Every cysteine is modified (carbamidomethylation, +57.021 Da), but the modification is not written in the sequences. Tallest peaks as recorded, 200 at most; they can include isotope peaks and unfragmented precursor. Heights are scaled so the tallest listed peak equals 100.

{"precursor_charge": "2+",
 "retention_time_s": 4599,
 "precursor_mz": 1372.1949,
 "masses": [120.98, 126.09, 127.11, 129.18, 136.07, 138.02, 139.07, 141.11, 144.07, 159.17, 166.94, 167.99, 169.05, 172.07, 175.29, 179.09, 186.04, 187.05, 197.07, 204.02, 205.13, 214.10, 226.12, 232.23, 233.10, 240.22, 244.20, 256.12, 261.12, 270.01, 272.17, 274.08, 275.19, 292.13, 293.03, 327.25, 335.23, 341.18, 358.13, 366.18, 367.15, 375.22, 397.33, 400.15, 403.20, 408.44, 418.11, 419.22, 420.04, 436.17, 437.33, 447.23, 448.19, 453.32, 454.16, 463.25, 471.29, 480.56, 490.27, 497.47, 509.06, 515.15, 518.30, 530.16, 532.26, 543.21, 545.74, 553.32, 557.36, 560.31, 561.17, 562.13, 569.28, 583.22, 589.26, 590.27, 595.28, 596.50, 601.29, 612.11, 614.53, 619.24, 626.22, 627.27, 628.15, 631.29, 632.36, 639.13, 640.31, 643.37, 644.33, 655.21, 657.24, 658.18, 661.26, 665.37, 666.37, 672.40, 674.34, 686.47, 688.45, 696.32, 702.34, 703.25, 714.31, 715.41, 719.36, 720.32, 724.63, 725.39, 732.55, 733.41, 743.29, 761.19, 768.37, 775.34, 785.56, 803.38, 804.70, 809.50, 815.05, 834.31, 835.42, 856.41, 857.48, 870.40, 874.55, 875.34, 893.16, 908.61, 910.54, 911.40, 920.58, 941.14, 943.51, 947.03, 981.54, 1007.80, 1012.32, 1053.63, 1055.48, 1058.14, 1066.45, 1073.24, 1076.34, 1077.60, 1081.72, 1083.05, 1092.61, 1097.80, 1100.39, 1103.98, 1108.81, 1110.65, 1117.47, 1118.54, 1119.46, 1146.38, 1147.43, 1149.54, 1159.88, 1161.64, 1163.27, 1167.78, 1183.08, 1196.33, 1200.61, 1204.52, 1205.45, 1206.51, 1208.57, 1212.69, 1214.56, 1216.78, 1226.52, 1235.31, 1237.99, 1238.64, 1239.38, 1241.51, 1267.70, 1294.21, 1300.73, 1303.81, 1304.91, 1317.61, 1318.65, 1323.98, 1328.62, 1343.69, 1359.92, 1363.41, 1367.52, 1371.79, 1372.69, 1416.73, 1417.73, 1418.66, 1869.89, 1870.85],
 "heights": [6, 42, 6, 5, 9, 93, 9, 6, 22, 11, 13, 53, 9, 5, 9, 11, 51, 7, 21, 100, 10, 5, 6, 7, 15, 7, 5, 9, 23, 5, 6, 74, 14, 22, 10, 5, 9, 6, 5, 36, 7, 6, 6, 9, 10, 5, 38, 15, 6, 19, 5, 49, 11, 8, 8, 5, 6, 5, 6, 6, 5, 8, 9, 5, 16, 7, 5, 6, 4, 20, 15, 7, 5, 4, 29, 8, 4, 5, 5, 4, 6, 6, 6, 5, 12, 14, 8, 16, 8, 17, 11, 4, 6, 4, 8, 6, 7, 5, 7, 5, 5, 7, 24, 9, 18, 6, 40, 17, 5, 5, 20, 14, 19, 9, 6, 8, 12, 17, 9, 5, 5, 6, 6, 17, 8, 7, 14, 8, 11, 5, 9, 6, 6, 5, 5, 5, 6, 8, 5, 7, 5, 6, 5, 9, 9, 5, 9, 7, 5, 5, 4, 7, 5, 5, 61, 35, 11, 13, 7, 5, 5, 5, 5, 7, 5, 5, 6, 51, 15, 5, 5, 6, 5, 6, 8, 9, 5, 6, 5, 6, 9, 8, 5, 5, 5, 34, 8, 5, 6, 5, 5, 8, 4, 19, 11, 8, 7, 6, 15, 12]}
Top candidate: AAPYWITAPQN[Deamidated]LVLSPGEDGTLICR - 0.20; or AAPYWITAPQ[Deamidated]NLVLSPGEDGTLICR - 0.15
These differ only in where the modification sits.
Observed mass: 2742.375 Da
What each peak is for the leading candidate:
imm. Y	136.07
imm. W	159.17
b3	240.22
y2	335.23
a4	375.22
b4	403.20
y3	448.19
b5	589.26
b5 13C	590.27
a6	674.34
b6	702.34
b6 13C	703.25
y6	719.36
y6 13C	720.32
a7	775.34
b7	803.38
y7	834.31
b8-H2O	856.41
b8-H2O 13C	857.48
b8	874.55
a9	943.51
y10	1117.47
y10 13C	1118.54
y11	1204.52
y11 13C	1205.45
b11	1214.56
y12	1317.61
y12 13C	1318.65
y13	1416.73
y13 13C	1417.73
y17	1869.89
y17 13C	1870.85

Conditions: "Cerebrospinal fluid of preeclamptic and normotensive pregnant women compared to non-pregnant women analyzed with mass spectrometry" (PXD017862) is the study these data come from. Origin (species): Homo sapiens. Sample details: material: cerebrospinal fluid; clinical group: non-pregnant. Proteins were cut into peptides with trypsin. MS2 spectra: HCD, acquired on Orbitrap Fusion Lumos. MS2 resolution: low (0.5 m/z tolerance).